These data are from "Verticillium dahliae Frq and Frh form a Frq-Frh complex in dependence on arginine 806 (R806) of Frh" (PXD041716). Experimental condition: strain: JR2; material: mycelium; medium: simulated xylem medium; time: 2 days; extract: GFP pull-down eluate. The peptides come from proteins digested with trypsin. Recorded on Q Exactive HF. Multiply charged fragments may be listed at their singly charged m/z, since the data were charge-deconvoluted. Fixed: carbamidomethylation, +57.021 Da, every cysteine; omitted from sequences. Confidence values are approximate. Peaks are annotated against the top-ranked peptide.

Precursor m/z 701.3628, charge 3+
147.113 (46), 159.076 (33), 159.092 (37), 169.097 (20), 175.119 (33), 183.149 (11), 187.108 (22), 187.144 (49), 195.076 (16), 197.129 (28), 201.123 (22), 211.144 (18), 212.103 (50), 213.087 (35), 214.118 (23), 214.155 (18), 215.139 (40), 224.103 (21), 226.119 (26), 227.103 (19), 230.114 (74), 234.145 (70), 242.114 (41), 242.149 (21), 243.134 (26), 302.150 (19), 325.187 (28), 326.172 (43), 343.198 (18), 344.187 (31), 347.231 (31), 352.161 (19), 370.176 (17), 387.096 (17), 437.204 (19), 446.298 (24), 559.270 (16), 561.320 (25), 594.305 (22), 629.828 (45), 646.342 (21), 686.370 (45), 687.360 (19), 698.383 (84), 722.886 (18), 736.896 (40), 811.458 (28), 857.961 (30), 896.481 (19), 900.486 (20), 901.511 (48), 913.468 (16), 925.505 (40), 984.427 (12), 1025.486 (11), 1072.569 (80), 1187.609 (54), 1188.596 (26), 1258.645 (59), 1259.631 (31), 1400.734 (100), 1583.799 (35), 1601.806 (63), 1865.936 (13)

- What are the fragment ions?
  698.383 y_6, 1072.569 y_9, 230.114 internal TQ, 234.145 y_2, 1601.806 y_14, 1258.645 y_11, 1187.609 y_10, 212.103 internal TQ-H2O, 147.113 y_1, 686.370 y_12^2+, 629.828 y_11^2+, 242.114 b_3-H2O, 925.505 y_8, 215.139 y_4-NH3^2+, 736.896 y_13^2+, 1583.799 y_14-H2O, 159.076 b_2, 347.231 y_3, 857.961 y_15^2+, 811.458 y_7, 325.187 internal TQL-H2O, 243.134 internal LE, 561.320 y_5, 446.298 y_4, 201.123 internal LS, 594.305 y_10^2+, 242.149 internal QL, 352.161 internal HDV, 343.198 internal TQL, 214.155 internal QL-CO, 370.176 b_4-H2O, 913.468 y_16-NH3^2+

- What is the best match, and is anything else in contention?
  ASTQLETLADFNLHDVLSK - very high

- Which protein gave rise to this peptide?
  Uncharacterized protein (BJF96_g2501, A0AA44WME2), residues 164 to 182 (other genes whose proteins hold it: 1).

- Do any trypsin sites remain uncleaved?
  None.

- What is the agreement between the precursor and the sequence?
  That is an error of -1.2 ppm, since the calculated m/z is 701.3637.

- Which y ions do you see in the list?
  y1, y2, y3, y4, y5, y6, y7, y8, y9, y10, y11, y12, y13, y14 and y15.